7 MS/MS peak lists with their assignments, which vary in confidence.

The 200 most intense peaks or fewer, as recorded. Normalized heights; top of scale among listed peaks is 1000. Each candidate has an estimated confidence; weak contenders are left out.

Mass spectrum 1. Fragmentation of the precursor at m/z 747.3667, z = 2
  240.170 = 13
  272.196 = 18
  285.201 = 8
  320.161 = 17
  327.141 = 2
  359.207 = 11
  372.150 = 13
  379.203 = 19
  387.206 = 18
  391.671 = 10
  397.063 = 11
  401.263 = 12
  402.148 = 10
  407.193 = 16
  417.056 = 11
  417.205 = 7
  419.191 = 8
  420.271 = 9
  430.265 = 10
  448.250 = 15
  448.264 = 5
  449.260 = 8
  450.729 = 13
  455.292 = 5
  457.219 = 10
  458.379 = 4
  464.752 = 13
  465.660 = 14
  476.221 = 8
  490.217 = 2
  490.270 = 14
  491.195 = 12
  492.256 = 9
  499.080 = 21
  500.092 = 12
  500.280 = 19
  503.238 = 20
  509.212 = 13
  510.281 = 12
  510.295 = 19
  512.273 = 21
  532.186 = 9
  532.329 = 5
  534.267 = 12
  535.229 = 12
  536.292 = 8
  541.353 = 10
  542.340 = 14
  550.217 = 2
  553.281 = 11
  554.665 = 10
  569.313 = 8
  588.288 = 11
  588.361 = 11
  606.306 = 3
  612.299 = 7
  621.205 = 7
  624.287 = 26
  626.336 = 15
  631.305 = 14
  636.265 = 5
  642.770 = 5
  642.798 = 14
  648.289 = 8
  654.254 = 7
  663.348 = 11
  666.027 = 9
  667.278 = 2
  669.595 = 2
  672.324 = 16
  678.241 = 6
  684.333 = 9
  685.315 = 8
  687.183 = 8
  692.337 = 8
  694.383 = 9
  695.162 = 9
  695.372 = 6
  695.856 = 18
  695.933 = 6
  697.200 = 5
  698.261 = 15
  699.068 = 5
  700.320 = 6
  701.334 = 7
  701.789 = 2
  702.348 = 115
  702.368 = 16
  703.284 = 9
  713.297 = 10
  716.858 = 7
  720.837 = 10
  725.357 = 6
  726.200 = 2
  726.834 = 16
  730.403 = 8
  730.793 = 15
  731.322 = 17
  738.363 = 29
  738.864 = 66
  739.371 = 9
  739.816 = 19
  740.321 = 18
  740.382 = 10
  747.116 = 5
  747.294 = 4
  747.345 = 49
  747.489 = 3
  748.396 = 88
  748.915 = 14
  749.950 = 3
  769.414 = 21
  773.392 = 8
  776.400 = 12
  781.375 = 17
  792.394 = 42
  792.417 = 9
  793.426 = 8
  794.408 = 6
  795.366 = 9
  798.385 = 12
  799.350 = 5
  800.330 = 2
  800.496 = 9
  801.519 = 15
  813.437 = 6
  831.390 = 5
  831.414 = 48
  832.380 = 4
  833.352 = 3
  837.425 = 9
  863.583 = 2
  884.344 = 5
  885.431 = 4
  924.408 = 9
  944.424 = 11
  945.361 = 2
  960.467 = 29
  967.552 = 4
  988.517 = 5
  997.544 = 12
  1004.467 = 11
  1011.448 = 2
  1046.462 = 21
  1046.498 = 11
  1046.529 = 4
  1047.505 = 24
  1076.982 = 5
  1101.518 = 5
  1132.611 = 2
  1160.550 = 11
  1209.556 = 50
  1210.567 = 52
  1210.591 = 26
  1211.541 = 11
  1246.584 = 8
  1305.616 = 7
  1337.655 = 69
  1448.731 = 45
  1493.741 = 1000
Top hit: [Carbamidomethyl]-VKYSQEPDNQTK
Confidence in the match: more likely than not
Lower-ranked matches: VK[Carbamidomethyl]YSQEPDNQTK [less likely]
Same sequence; the site is what is uncertain.
Fragment ions, taking the likeliest candidate: 407.193 (y7-18^2+); 420.271 (a3); 448.250 (b3); 490.270 (y4); 663.348 (b5); 684.333 (y6-18); 685.315 (y6-17); 702.348 (y6); 738.363 (parent-18^2+); 738.864 (parent-17^2+); 739.371 (parent-17^2+ M+1); 792.394 (b6); 831.390 (y7); 1004.467 (b8); 1046.462 (y9); 1209.556 (y10); 1210.567 (y10 M+1); 1246.584 (b10); 1337.655 (y11); 1493.741 (parent)

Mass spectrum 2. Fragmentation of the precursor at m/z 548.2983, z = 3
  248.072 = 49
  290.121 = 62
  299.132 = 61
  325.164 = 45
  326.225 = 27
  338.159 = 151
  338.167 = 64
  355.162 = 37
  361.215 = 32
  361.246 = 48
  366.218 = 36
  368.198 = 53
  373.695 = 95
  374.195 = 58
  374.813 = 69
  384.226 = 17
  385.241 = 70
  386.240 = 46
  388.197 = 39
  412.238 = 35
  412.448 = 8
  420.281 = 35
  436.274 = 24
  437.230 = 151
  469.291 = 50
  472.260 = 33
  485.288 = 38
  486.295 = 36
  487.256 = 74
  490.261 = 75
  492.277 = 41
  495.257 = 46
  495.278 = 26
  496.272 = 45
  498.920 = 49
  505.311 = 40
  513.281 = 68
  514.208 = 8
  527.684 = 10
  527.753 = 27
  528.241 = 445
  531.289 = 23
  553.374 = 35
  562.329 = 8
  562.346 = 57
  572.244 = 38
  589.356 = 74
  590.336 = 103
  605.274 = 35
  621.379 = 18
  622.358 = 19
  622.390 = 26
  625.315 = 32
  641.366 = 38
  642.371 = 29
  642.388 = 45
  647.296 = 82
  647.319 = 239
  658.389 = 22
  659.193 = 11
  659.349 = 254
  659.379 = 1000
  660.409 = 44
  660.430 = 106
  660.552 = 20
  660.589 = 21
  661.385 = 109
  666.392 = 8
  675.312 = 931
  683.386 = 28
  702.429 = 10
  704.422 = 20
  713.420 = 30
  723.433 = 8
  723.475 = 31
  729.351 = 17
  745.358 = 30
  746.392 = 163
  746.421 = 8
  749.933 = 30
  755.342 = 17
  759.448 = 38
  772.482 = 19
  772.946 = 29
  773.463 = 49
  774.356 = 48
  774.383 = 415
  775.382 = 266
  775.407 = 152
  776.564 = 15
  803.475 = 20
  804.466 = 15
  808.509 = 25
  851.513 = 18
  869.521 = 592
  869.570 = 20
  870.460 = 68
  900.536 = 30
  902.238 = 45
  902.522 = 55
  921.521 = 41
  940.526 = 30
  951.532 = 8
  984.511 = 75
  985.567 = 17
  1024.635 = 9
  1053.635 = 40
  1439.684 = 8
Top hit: RNPC[Carbamidomethyl]FVPIPGSGLTK
Confidence in the match: highly likely
Lower-ranked matches: n/a
Fragment ions: 338.159 (b5^2+); 361.246 (y3); 505.311 (y5); 528.241 (b4); 562.329 (y6); 641.366 (y7-18); 642.371 (y7-18 M+1); 647.319 (a5); 659.379 (y7); 675.312 (b5); 774.383 (b6); 775.382 (b6 M+1); 851.513 (y9-18); 869.521 (y9); 984.511 (b8)

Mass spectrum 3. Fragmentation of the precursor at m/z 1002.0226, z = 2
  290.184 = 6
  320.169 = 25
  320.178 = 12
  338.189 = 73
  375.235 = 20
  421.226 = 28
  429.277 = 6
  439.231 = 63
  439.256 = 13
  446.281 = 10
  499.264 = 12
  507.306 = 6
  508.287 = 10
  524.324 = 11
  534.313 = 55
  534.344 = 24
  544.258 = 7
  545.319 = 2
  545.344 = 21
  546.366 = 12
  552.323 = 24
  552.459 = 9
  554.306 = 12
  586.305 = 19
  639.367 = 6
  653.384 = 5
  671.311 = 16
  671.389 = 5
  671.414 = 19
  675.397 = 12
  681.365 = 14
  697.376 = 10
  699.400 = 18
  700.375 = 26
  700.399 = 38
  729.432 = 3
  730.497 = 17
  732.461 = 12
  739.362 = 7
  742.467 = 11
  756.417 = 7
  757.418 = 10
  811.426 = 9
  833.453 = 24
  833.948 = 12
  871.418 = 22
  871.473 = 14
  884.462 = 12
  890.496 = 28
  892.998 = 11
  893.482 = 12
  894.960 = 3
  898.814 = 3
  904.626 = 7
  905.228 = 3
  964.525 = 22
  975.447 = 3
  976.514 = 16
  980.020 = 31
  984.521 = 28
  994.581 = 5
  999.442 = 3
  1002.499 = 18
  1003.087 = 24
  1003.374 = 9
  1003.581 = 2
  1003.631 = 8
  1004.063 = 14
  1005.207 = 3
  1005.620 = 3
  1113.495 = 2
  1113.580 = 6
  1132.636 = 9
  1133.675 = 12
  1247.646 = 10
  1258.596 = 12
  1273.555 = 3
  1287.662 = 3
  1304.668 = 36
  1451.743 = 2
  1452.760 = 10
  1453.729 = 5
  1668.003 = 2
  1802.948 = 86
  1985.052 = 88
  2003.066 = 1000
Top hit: SLHTLFGDELC[Carbamidomethyl]K[Carbamidomethyl]VASLR
Confidence in the match: more likely than not
Lower-ranked matches: n/a
Fragment ions: 320.169 (b3-18); 338.189 (b3); 375.235 (y3); 421.226 (b4-18); 439.231 (b4); 446.281 (y4); 524.324 (a5); 534.313 (b5-18); 545.344 (y5); 552.323 (b5); 671.389 (a6); 681.365 (b6-18); 699.400 (b6); 756.417 (b7); 833.453 (y14^2+); 833.948 (y14^2+ M+1); 871.418 (b8); 890.496 (y7); 1113.580 (b10); 1132.636 (y9); 1247.646 (y10); 1287.662 (y11-17); 1304.668 (y11); 1451.743 (y12); 1802.948 (y15); 2003.066 (parent)

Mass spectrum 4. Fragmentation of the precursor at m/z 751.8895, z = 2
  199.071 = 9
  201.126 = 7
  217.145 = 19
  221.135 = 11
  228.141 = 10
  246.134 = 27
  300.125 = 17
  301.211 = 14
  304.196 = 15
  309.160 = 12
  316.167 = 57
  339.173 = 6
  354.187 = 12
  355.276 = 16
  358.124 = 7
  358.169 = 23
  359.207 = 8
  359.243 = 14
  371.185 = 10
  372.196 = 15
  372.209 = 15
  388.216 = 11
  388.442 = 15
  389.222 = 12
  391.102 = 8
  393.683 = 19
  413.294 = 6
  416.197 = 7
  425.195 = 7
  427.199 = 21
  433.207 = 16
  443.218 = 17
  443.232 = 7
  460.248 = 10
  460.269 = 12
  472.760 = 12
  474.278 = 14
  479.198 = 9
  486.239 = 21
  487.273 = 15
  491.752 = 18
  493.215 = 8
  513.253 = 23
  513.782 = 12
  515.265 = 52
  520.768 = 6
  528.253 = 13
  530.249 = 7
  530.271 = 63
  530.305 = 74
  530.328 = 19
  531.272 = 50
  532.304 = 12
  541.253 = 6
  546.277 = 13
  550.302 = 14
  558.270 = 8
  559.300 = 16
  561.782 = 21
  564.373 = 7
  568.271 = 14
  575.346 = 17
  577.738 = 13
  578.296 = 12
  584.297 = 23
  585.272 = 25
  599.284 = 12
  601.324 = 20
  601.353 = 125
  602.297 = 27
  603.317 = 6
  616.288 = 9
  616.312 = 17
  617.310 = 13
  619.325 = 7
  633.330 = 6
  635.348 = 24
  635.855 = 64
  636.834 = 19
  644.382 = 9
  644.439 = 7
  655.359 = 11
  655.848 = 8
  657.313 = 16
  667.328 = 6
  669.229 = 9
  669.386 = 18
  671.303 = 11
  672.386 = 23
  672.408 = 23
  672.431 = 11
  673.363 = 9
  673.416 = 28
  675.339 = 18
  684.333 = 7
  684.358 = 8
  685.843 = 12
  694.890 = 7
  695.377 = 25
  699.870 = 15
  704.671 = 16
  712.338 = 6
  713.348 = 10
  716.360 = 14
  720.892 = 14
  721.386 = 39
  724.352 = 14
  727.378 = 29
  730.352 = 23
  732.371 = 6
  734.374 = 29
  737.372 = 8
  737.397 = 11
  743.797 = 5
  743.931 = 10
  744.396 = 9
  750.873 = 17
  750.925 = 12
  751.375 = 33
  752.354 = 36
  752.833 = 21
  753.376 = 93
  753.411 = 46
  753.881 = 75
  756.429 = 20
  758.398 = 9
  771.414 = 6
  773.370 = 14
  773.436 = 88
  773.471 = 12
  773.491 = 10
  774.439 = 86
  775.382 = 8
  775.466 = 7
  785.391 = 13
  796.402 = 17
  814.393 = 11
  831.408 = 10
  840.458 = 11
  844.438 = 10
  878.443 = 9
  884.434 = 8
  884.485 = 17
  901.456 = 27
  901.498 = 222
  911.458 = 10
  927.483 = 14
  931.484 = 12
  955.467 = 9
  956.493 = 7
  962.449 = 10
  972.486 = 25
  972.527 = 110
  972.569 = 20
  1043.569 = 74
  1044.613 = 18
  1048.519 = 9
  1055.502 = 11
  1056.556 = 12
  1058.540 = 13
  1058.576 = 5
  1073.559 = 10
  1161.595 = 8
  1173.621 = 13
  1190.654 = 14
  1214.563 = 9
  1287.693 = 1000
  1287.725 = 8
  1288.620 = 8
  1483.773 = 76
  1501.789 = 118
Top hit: [Carbamidomethyl]-GTPFAAQTAAGNAIR
Confidence in the match: more likely than not
Lower-ranked matches: n/a
Fragment ions: 316.167 (int PFA); 359.243 (y3); 513.253 (b5-18); 513.782 (y11-17^2+); 515.265 (int PFAAQ); 530.305 (y5); 584.297 (b6-18); 601.353 (y6); 602.297 (b6); 616.312 (int PFAAQT); 617.310 (int PFAAQT M+1); 635.348 (y13-18^2+); 655.359 (y7-17); 672.386 (y7); 712.338 (b7-18); 730.352 (b7); 773.436 (y8); 774.439 (y8 M+1); 814.393 (b8-17); 831.408 (b8); 884.434 (b9-18); 901.498 (y9); 955.467 (b10-18); 972.527 (y10); 1043.569 (y11); 1173.621 (y12-17); 1190.654 (y12); 1287.693 (y13)

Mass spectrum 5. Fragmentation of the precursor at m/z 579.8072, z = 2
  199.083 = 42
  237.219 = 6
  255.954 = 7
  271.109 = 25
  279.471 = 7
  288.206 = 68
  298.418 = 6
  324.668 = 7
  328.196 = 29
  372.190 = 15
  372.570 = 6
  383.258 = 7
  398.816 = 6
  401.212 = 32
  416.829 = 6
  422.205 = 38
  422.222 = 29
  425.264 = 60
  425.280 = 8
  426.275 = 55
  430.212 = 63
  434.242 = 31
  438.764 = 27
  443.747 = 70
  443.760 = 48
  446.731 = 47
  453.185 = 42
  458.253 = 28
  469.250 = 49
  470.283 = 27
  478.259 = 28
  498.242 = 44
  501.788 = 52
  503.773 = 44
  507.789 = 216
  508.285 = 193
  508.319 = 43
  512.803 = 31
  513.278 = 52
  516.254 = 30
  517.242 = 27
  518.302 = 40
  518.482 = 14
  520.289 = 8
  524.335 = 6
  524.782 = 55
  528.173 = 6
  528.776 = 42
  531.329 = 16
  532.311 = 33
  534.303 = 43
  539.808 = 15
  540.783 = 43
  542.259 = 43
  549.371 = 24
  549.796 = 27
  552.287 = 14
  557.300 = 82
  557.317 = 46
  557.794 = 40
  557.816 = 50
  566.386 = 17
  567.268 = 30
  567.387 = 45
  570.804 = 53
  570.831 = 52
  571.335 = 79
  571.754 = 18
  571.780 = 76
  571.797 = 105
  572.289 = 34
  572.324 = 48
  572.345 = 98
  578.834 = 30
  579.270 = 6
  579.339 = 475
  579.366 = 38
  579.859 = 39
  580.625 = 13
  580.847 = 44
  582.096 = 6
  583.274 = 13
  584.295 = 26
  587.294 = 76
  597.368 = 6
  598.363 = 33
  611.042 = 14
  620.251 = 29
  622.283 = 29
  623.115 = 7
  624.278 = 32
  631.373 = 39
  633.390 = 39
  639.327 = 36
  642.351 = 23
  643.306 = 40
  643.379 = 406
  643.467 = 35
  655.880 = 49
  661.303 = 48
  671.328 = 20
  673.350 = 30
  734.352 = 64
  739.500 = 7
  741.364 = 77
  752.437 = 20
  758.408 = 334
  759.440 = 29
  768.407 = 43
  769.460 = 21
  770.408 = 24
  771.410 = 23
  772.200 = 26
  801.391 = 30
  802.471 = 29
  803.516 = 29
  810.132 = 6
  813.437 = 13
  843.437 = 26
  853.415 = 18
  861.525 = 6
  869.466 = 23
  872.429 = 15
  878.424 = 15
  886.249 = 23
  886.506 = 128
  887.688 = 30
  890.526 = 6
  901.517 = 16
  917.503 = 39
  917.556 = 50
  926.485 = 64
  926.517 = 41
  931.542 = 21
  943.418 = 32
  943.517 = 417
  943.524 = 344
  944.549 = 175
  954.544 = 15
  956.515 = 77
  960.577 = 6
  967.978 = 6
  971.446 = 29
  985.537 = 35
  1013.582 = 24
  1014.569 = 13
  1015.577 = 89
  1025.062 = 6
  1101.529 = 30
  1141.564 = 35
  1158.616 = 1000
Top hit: no confident match

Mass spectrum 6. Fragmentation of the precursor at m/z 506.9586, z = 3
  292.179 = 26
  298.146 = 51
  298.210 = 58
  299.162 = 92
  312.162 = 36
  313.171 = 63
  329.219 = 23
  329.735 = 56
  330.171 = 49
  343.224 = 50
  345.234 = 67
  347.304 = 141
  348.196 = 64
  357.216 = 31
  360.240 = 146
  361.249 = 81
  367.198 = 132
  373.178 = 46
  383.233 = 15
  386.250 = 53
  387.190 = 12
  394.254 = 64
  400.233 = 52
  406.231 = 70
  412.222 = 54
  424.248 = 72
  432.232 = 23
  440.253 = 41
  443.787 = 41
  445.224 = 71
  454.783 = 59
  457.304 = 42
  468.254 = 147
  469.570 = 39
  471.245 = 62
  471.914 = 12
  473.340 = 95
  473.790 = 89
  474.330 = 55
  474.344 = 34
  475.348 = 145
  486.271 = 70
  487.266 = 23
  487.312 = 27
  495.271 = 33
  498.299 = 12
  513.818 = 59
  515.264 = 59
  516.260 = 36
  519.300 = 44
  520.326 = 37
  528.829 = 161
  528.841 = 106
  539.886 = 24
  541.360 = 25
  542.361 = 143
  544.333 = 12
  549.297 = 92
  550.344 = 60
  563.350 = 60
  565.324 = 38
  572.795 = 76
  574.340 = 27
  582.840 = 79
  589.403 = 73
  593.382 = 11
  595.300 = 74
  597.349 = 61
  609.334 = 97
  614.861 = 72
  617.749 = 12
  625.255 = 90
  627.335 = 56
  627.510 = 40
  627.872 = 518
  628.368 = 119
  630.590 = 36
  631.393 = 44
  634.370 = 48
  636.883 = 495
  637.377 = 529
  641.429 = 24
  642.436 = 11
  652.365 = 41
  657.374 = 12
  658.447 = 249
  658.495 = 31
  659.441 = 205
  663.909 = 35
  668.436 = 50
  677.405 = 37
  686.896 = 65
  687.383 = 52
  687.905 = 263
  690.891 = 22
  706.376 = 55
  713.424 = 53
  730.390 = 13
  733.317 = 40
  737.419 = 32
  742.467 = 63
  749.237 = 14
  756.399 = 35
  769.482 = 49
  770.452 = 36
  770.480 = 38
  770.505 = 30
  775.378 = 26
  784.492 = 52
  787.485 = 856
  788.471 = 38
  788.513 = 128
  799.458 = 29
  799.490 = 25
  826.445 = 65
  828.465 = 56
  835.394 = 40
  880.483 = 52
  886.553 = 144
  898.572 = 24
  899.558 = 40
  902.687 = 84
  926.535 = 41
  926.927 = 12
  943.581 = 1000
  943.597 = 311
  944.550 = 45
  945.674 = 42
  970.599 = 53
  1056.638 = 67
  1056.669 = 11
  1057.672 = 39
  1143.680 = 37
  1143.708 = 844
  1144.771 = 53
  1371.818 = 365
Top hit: FVESLGVEK[Carbamidomethyl]IGKR
Confidence in the match: less likely
Lower-ranked matches: FVESLGVEKIGK[Carbamidomethyl]R [less likely]
Same sequence; the site is what is uncertain.
Fragment ions, taking the likeliest candidate: 330.171 (int ESL); 348.196 (a3); 357.216 (int SLGV); 360.240 (y3); 387.190 (int ESLG); 394.254 (y6^2+); 443.787 (y7^2+); 515.264 (b9-17^2+); 520.326 (y9-17^2+); 528.829 (y9^2+); 563.350 (y10-18^2+); 627.872 (y11-18^2+); 628.368 (y11-18^2+ M+1); 636.883 (y11^2+); 658.447 (y5); 677.405 (y12-18^2+); 769.482 (y6-18); 770.452 (y6-17); 770.480 (y6-18 M+1); 787.485 (y6); 886.553 (y7); 926.535 (y8-17); 943.581 (y8); 1056.638 (y9); 1143.680 (y10); 1371.818 (y12)

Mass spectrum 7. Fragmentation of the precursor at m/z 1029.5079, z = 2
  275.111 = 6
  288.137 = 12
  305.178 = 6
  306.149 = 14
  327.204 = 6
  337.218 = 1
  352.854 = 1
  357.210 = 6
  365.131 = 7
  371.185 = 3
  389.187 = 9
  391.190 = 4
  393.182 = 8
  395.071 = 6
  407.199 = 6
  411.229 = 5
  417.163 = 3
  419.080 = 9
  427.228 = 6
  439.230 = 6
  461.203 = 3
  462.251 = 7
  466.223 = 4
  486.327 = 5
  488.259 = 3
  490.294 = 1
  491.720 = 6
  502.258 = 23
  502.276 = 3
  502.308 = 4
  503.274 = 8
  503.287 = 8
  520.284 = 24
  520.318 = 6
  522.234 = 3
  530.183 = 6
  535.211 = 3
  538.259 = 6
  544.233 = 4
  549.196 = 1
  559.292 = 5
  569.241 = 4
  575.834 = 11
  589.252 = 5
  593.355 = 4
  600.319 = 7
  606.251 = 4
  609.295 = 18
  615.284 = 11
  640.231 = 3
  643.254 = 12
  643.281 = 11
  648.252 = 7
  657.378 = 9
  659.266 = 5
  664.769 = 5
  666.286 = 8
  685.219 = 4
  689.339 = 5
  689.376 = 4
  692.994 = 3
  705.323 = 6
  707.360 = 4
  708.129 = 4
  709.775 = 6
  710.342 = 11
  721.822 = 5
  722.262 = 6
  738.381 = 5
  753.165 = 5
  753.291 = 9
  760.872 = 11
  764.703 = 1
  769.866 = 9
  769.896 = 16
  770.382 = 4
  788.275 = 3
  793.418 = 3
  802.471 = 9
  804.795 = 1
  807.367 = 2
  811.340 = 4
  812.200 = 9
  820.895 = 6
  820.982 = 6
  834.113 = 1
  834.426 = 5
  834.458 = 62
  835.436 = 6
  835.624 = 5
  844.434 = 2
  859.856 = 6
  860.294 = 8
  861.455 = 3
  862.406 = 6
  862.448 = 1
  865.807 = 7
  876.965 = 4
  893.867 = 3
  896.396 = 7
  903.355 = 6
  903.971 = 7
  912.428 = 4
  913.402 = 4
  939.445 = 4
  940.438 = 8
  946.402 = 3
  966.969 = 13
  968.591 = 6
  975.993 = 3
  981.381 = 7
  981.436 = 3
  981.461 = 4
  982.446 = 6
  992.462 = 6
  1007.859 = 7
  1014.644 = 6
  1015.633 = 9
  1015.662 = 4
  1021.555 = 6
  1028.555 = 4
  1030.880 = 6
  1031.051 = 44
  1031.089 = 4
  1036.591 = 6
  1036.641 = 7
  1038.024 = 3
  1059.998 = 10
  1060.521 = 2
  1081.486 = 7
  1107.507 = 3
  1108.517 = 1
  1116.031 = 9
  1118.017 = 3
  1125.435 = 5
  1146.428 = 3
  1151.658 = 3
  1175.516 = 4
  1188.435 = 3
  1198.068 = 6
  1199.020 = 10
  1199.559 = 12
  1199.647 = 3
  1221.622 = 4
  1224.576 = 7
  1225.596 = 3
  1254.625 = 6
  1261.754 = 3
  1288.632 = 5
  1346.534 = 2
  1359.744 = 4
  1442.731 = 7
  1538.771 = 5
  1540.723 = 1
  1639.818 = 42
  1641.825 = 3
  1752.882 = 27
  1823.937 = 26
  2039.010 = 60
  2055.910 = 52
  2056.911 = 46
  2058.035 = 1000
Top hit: FSALTPDETYVPKAFDEK
Confidence in the match: highly likely
Lower-ranked matches: n/a
Fragment ions: 288.137 (b3-18); 306.149 (b3); 391.190 (y3); 502.276 (b5-18); 520.284 (b5); 538.259 (y4); 609.295 (y5); 760.872 (y13-18^2+); 769.896 (y13^2+); 834.426 (b15^2+); 834.458 (y7); 876.965 (y15^2+); 903.971 (y16-17^2+); 1107.507 (b10-18); 1108.517 (b10-18 M+1); 1224.576 (b11); 1538.771 (y13); 1639.818 (y14); 1752.882 (y15); 1823.937 (y16); 2058.035 (parent)

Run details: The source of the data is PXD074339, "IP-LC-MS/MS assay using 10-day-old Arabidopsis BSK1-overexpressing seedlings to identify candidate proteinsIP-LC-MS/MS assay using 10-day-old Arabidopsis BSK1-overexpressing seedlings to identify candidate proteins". Sample origin: Arabidopsis thaliana. The sample: material: seedlings; time: 10 days; extract: anti-GFP immunoprecipitation. Cleavage enzyme: trypsin. Fragmentation: CID; instrument: timsTOF Pro.